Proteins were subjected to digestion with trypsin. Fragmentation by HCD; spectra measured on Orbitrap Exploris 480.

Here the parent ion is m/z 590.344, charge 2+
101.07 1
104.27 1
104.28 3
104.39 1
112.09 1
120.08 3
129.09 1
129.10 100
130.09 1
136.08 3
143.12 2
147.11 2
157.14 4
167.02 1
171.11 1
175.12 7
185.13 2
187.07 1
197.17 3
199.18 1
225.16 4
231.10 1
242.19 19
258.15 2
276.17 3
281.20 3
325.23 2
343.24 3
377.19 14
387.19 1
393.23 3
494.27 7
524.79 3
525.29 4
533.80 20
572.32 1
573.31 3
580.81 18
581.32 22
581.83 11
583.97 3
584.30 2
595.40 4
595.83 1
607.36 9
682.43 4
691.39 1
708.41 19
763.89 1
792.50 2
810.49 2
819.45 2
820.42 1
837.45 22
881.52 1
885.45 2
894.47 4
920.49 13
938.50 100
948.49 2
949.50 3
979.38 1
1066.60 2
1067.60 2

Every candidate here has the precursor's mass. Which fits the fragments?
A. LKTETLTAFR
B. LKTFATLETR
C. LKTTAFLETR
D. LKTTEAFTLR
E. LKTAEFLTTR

Result: A, LKTETLTAFR. Number of matched b and y ions: 11 for A, 8 for B, 8 for C, 8 for D and 8 for E.

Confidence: confident, 99%
Identified fragments: immonium R-NH3 at 112.09; immonium F at 120.08; y1 at 175.12; b2-NH3 at 225.16; internal TE at 231.10; b2 at 242.19; b3-H2O at 325.23; b3 at 343.24; y3 at 393.23; y4 at 494.27; y9-H2O++ at 524.79; y9-NH3++ at 525.29; y9++ at 533.80; precursor-NH3++ at 581.83; y5 at 607.36; y6-NH3 at 691.39; y6 at 708.41; y7-H2O at 819.45; y7-NH3 at 820.42; y7 at 837.45; y8-H2O at 920.49; y8 at 938.50; y9 at 1066.60
Probable co-eluting peptide: IGEAQSPPLIR (2+, m/z 590.84): b2 at 171.11; y5 at 595.40; y6 at 682.43; y7 at 810.49; y8 at 881.52; y10 at 1067.60